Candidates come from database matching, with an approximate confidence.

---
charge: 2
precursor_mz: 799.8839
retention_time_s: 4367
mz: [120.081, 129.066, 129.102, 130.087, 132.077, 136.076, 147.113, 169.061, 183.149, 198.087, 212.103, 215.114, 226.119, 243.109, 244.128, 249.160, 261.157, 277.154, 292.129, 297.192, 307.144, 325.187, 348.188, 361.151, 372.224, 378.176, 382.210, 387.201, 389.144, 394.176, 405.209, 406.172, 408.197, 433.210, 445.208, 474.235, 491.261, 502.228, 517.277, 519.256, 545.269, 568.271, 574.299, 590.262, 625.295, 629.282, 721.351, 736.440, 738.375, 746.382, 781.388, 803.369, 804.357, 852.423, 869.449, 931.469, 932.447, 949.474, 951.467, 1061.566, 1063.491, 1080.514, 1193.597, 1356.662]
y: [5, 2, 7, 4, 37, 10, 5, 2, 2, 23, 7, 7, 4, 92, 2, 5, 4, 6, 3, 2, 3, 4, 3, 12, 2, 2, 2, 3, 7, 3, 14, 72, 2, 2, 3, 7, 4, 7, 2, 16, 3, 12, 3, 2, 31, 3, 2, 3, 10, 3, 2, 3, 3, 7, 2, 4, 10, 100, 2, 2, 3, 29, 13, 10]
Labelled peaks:
mz,ion
147.113,y_1 +K
261.157,y_2 +N
348.188,y_3 +S
405.209,y_4 +G
568.271,y_5 +Y
625.295,y_6 +G
738.375,y_7 +I
852.423,y_8 +N
949.474,y_9 +P
1080.514,y_10 +M
1193.597,y_11 +L
1356.662,y_12 +Y
243.109,b_2 +[+57.0215]-GQ
406.172,b_3 +Y
519.256,b_4 +L
129.102,y_1-H2O
130.087,y_1-NH3
244.128,y_2-NH3
387.201,y_4-H2O
721.351,y_7-NH3
931.469,y_9-H2O
932.447,y_9-NH3
1063.491,y_10-NH3
389.144,b_3-NH3
502.228,b_4-NH3
215.114,a_2
378.176,a_3
491.261,a_4
212.103,int. PN
249.160,int. YL-CO
277.154,int. YL
292.129,int. QY
325.187,int. PNI
382.210,int. PNIG
408.197,int. YLM
545.269,int. PNIGY
136.076,Imm-Y
Likeliest peptide: [+57.0215]-GQYLMPNIGYGSNK (0.70)
Neutral mass: 1597.753 Da

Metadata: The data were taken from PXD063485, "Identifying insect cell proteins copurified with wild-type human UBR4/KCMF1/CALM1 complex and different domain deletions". Sample organism: Trichoplusia ni. Experimental condition: strain: High Five cells; material: purified recombinant human UBR4/KCMF1/CALM1 complex with copurified insect proteins; extract: HisTrap affinity and size-exclusion purification. The protease used was trypsin. The instrument was Orbitrap Exploris 480, and the fragmentation method was HCD.